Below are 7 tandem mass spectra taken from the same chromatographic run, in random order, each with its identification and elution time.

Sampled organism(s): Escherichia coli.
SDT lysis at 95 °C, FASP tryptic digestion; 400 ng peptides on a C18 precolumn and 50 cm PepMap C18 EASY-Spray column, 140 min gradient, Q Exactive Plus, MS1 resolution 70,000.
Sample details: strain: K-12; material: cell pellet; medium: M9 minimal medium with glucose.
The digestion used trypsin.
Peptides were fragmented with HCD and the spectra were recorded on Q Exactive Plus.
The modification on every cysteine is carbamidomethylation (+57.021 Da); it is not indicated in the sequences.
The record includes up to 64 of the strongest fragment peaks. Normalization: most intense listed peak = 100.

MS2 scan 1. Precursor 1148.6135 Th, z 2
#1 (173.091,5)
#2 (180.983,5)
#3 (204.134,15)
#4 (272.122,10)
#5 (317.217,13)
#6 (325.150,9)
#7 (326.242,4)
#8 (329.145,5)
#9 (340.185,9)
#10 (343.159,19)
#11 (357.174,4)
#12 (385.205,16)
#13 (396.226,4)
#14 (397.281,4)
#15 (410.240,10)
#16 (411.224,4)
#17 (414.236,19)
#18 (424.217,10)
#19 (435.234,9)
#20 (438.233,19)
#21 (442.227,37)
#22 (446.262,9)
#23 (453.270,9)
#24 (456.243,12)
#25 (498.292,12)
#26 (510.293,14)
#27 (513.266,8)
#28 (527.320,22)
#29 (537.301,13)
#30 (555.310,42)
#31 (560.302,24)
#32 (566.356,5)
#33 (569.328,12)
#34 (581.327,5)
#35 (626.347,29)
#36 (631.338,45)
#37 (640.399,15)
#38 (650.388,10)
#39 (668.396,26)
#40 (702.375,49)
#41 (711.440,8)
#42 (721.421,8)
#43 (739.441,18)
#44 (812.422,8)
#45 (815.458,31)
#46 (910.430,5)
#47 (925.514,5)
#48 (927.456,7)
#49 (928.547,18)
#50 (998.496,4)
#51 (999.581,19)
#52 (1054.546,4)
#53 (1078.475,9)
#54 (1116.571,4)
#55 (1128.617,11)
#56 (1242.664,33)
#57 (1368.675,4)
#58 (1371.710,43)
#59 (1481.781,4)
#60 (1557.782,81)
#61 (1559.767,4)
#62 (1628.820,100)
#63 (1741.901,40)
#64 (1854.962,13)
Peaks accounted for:
204.134	y2+
317.217	y3+
446.262	y4+
560.302	y5+
631.338	y6+
702.375	y7+
815.458	y8+
928.547	y9+
999.581	y10+
1128.617	y11+
1242.664	y12+
1371.710	y13+
1557.782	y14+
1628.820	y15+
1741.901	y16+
343.159	b4+
442.227	b5+
555.310	b6+
668.396	b7+
925.514	b9+
1054.546	b10+
1368.675	b13+
325.150	b4-H2O+
424.217	b5-H2O+
537.301	b6-H2O+
650.388	b7-H2O+
721.421	b8-H2O+
414.236	a5+
527.320	a6+
640.399	a7+
272.122	internal-GDV
326.242	internal-VLI
357.174	internal-NEL
385.205	internal-IGDV
397.281	internal-VLIA
Sequence: GIGDVLIAWENEALLAANELGK
Probability: 99%
Alternative assignments: -
RT: 126.4 min

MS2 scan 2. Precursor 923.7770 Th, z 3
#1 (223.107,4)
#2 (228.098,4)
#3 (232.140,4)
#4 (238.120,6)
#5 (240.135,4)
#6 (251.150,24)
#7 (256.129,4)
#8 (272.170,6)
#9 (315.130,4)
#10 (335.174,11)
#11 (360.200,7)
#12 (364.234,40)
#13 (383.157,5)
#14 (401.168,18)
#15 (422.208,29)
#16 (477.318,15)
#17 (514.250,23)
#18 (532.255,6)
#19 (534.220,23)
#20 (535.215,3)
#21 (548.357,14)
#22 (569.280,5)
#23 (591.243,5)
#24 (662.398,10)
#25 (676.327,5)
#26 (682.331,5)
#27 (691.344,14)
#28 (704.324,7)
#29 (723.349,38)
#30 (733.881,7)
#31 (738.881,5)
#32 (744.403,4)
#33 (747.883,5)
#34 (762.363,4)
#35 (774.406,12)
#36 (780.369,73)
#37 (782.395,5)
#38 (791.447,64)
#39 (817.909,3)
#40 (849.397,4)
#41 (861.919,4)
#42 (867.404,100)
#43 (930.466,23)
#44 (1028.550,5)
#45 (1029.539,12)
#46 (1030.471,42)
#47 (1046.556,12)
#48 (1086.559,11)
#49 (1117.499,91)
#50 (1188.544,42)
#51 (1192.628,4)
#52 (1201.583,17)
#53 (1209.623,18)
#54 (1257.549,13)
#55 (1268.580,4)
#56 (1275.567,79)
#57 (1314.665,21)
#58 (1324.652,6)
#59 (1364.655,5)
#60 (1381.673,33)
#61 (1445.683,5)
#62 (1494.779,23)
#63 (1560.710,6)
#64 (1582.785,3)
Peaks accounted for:
335.174	y3+
422.208	y4+
569.280	y5+
723.349	y7+
780.369	y8+
867.404	y9+
1030.471	y10+
1117.499	y11+
1188.544	y12+
1275.567	y13+
1445.683	y15+
1560.710	y16+
251.150	b2+
364.234	b3+
477.318	b4+
548.357	b5+
662.398	b6+
791.447	b7+
1046.556	b10+
1209.623	b11+
1324.652	b12+
1381.673	b13+
691.344	b13++
747.883	b14++
762.363	y8-H2O+
849.397	y9-H2O+
1257.549	y13-H2O+
774.406	b7-NH3+
1028.550	b10-H2O+
1029.539	b10-NH3+
1364.655	b13-NH3+
682.331	b13-H2O++
738.881	b14-H2O++
782.395	b15-H2O++
817.909	b16-H2O++
861.919	b17-NH3++
238.120	internal-PGT-H2O
256.129	internal-PGT
315.130	internal-ANE
534.220	internal-PGTYD
591.243	internal-PGTYDG
Sequence: LHLIANEPGTYDGISASYSGPGFSGMK
Probability: 99%
Alternative assignments: -
Likely co-fragmented peptide: DTTTIIDGVGEEAAIQGR, 2+, precursor 923.46. Ions: y2+ 232.140, y3+ 360.200, y7+ 744.403, y9+ 930.466, y11+ 1086.559, y12+ 1201.583, y13+ 1314.665
RT: 84.9 min

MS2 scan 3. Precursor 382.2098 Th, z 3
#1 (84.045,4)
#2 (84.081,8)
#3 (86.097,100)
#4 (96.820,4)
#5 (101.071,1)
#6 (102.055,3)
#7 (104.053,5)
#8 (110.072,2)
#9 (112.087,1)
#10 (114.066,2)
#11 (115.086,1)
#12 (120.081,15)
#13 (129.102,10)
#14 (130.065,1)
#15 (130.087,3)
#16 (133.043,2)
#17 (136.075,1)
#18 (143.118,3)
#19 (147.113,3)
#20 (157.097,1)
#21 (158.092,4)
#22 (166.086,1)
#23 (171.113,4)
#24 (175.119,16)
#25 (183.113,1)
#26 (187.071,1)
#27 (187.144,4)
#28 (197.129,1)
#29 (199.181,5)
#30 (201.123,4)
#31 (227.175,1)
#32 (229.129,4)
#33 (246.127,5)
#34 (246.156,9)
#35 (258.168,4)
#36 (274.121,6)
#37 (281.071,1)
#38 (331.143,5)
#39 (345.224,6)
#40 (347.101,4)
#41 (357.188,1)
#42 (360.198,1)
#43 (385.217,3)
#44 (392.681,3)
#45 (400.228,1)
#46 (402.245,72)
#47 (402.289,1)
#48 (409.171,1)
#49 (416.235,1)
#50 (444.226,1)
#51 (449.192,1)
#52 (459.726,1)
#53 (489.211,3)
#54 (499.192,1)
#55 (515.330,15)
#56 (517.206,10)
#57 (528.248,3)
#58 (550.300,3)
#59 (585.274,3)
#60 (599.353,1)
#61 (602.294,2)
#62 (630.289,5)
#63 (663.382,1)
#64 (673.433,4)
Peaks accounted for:
175.119	y1+
246.156	y2+
345.224	y3+
402.245	y4+
515.330	y5+
258.168	y5++
187.071	b2+
347.101	b3+
517.206	b5+
630.289	b6+
158.092	y1-NH3+
229.129	y2-NH3+
385.217	y4-NH3+
499.192	b5-H2O+
489.211	a5+
602.294	a6+
129.102	internal-GV-CO
143.118	internal-LG-CO
157.097	internal-GV
171.113	internal-LG
199.181	internal-II-CO
227.175	internal-II
246.127	internal-CL-CO
274.121	internal-CL
331.143	internal-CLG
444.226	internal-CLGI
86.097	imm L/I
112.087	imm R-NH3
133.043	imm C(cam)
Sequence: ADCLGIIGVAR
Probability: 99%
Alternative assignments: -
RT: 74.6 min

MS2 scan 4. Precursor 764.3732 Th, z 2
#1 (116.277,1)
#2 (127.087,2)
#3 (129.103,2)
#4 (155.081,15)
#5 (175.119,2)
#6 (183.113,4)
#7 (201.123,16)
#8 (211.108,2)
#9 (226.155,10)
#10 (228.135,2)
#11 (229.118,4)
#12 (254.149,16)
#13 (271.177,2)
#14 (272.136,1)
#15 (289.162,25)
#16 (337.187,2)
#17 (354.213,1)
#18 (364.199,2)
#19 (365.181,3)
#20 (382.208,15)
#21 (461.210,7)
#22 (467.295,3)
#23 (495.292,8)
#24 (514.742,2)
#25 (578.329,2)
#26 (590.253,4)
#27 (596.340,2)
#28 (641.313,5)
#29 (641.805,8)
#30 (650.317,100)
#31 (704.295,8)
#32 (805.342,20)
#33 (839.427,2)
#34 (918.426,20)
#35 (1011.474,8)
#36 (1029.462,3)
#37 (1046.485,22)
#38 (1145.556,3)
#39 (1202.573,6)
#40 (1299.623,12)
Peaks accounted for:
175.119	y1+
289.162	y2+
461.210	y4+
590.253	y5+
704.295	y6+
805.342	y7+
918.426	y8+
1046.485	y9+
1145.556	y10+
1202.573	y11+
1299.623	y12+
650.317	y12++
229.118	b2+
272.136	y2-NH3+
1029.462	y9-NH3+
514.742	y9-H2O++
641.313	y12-H2O++
641.805	y12-NH3++
211.108	b2-H2O+
365.181	b4-H2O+
201.123	a2+
127.087	internal-PG-CO
155.081	internal-PG
228.135	internal-VQ
254.149	internal-VPG
382.208	internal-PGVQ
495.292	internal-PGVQL
596.340	internal-PGVQLT
Sequence: EVPGVQLTNEGDNR
Probability: 99%
Alternative assignments: -
RT: 60.9 min

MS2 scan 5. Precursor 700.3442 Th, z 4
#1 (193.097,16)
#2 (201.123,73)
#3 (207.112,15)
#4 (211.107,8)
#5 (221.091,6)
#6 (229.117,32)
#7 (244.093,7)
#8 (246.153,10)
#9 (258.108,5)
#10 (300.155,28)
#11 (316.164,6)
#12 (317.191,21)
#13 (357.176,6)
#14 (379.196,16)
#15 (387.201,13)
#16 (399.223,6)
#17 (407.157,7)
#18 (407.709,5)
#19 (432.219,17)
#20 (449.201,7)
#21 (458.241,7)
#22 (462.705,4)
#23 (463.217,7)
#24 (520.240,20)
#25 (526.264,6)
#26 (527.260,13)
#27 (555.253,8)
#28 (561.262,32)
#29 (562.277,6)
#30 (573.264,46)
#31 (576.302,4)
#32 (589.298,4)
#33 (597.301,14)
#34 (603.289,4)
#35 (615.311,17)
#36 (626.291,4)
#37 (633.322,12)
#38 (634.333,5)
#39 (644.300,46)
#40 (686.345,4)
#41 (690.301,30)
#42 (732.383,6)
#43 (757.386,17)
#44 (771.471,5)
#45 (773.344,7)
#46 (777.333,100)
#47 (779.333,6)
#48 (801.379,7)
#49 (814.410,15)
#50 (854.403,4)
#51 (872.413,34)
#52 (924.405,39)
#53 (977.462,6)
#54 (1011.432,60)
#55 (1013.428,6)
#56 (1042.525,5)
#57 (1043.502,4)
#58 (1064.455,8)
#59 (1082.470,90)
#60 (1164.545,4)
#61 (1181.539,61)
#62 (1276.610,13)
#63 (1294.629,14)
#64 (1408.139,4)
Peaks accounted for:
246.153	y2+
317.191	y3+
432.219	y4+
561.262	y5+
690.301	y6+
777.333	y7+
924.405	y8+
462.705	y8++
1011.432	y9+
1082.470	y10+
1181.539	y11+
1294.629	y12+
229.117	b2+
615.311	b6+
686.345	b7+
801.379	b8+
872.413	b9+
1042.525	b11+
1064.455	y10-H2O+
1276.610	y12-H2O+
211.107	b2-H2O+
379.196	b4-H2O+
526.264	b5-H2O+
597.301	b6-H2O+
854.403	b9-H2O+
201.123	a2+
193.097	internal-GY-CO
221.091	internal-GY
258.108	internal-AAD
300.155	internal-DAI
316.164	internal-PAF
357.176	internal-DAIG
387.201	internal-PAFA
399.223	internal-DAIV
449.201	internal-GYLD
458.241	internal-PAFAA
463.217	internal-YLDA
573.264	internal-PAFAAD
Sequence: EVPAFAADAIGYLDAIVASFSEEDAAR
Probability: 99%
Alternative assignments: -
RT: 129.9 min

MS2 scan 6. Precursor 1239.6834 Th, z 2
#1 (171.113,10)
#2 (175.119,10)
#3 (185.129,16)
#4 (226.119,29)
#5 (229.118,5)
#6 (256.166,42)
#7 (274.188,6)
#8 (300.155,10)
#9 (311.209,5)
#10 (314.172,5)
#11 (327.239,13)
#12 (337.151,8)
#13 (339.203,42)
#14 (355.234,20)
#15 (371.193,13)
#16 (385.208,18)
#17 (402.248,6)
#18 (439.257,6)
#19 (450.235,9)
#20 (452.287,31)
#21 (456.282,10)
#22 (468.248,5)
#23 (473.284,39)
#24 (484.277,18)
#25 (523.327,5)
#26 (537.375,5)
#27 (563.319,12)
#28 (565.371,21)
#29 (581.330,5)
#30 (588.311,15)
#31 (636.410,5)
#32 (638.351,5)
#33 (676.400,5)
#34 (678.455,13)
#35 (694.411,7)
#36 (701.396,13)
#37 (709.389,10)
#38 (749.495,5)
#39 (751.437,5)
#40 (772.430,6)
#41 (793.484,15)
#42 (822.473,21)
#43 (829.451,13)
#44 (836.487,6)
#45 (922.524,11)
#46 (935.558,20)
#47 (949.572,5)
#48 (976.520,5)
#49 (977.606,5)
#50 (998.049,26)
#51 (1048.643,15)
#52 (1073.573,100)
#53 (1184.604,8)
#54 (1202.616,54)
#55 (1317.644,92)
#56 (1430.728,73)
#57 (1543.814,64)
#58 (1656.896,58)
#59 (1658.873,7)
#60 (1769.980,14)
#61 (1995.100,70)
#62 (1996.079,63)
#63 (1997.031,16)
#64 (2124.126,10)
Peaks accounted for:
175.119	y1+
274.188	y2+
402.248	y3+
473.284	y4+
588.311	y5+
701.396	y6+
772.430	y7+
829.451	y8+
976.520	y9+
1073.573	y10+
1202.616	y11+
1317.644	y12+
1430.728	y13+
1543.814	y14+
1656.896	y15+
1769.980	y16+
1995.100	y18+
998.049	y18++
2124.126	y19+
185.129	b2+
256.166	b3+
355.234	b4+
484.277	b5+
581.330	b6+
709.389	b7+
822.473	b8+
935.558	b9+
1048.643	b10+
1184.604	y11-H2O+
563.319	b6-H2O+
327.239	a4+
456.282	a5+
171.113	internal-AV
226.119	internal-PQ
229.118	internal-VE
300.155	internal-AVE
339.203	internal-PQI
371.193	internal-ALDA
452.287	internal-PQIL
468.248	internal-EPQI
565.371	internal-PQILL
678.455	internal-PQILLL
Sequence: ALAVEPQILLLDEPFGALDAQVR
Probability: 99%
Alternative assignments: -
RT: 118.0 min

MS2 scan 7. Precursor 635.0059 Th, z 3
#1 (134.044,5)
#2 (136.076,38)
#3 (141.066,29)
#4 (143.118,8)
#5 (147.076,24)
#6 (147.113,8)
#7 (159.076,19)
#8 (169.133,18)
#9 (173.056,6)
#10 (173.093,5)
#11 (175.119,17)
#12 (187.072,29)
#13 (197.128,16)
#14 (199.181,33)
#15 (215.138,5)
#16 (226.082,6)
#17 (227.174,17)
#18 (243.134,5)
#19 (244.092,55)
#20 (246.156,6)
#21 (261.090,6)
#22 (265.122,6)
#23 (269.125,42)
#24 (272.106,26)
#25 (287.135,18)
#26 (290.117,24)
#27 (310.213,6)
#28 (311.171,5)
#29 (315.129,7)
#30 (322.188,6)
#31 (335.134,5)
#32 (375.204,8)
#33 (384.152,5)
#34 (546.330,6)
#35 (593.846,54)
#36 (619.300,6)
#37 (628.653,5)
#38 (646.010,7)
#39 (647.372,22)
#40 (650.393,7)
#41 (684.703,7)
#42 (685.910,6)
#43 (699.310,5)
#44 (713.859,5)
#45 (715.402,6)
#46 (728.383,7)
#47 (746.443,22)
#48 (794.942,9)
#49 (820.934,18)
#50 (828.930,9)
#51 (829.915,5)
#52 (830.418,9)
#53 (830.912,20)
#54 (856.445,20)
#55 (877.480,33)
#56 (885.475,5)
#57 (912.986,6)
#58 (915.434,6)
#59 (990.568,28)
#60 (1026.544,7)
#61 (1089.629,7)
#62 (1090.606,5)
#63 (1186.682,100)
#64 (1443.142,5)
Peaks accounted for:
147.113	y1+
546.330	y5+
647.372	y6+
746.443	y7+
877.480	y8+
990.568	y9+
1089.629	y10+
1186.682	y11+
593.846	y11++
650.393	y12++
685.910	y13++
794.942	y15++
187.072	b2+
244.092	b3+
315.129	b4+
1026.544	b11+
226.082	b3-H2O+
699.310	b8-H2O+
159.076	a2+
287.135	a4+
169.133	internal-PV-CO
173.056	internal-DG
173.093	internal-TA
197.128	internal-PV
272.106	internal-AMS-H2O
290.117	internal-AMS
310.213	internal-LPV
Sequence: ADGAMSALPVLMVTAEAKK
Probability: 99%
Alternative assignments: -
RT: 88.3 min